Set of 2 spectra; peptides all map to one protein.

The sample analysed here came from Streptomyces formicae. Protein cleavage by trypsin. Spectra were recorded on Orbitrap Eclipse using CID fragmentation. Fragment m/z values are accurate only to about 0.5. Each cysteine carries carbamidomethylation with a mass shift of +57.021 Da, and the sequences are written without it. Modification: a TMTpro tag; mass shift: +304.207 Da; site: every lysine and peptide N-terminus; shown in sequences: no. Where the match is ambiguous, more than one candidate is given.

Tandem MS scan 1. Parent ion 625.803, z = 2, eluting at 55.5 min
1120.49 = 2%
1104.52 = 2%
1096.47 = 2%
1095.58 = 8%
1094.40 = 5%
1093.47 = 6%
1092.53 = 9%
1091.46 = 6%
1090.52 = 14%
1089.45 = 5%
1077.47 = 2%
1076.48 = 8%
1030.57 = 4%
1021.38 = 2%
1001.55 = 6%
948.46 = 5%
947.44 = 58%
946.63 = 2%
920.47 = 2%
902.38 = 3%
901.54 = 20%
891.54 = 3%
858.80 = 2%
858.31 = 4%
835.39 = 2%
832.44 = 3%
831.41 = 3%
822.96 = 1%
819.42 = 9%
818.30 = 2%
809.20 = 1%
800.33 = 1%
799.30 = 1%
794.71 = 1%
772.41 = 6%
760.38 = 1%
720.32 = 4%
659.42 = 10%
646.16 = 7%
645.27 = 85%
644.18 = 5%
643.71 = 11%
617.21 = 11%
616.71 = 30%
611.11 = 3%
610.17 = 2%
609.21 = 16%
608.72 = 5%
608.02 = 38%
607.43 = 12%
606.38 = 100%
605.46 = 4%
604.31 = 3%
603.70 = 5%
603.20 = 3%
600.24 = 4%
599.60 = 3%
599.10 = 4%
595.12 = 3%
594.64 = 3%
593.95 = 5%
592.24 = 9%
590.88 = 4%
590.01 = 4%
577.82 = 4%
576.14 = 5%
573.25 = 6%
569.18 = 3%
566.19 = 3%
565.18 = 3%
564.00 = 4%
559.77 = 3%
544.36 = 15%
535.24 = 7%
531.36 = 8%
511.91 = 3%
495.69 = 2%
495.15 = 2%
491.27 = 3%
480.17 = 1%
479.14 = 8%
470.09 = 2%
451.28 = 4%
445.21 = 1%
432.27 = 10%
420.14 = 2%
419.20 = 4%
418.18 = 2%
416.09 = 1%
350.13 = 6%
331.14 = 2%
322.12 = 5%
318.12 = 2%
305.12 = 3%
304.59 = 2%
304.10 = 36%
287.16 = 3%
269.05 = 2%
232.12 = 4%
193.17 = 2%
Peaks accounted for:
287.16  y2-NH3
304.10  y2
419.20  y3
491.27  b1
606.38  b2
607.43  b2 isotope
616.71  prec-H2O 2+
645.27  y5
646.16  y5 isotope
832.44  b4
947.44  b5
948.46  b5 isotope
1076.48  b6
1077.47  b6 isotope
Call: WDPEDER 98%

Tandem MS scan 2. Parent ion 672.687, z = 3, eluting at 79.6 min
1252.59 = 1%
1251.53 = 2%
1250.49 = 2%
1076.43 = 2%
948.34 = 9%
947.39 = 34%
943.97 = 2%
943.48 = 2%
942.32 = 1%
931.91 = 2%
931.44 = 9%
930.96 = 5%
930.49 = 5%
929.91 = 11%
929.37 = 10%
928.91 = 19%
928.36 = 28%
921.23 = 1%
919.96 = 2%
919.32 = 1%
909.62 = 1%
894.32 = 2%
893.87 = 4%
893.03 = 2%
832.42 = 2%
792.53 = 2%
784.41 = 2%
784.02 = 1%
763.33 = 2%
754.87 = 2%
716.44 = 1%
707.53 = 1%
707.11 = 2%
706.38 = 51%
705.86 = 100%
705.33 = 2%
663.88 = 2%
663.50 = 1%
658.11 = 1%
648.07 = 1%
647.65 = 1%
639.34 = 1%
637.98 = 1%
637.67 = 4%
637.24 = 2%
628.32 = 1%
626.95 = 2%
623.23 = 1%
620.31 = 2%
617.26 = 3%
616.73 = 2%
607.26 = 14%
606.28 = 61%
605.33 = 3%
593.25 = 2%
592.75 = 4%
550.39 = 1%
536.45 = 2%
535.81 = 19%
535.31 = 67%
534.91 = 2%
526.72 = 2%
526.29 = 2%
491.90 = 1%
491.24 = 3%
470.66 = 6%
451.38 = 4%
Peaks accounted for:
451.38  y1
491.24  b1
526.29  y5-H2O 2+
535.31  y5 2+
592.75  y6 2+
606.28  b2
607.26  b2 isotope
617.26  b7 2+
637.24  y2
705.86  y8 2+
763.33  y9 2+
784.41  y3
832.42  b4
947.39  b5
948.34  b5 isotope
1076.43  b6
Call: WDPEDERFWK 99%

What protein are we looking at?
Nitrate/nitrite transporter (KY5_3115c, A0A291Q9I2).

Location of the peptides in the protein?
WDPEDER (6-12), WDPEDERFWK (6-15).

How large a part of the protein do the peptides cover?
10 of 459 residues, which is 2%.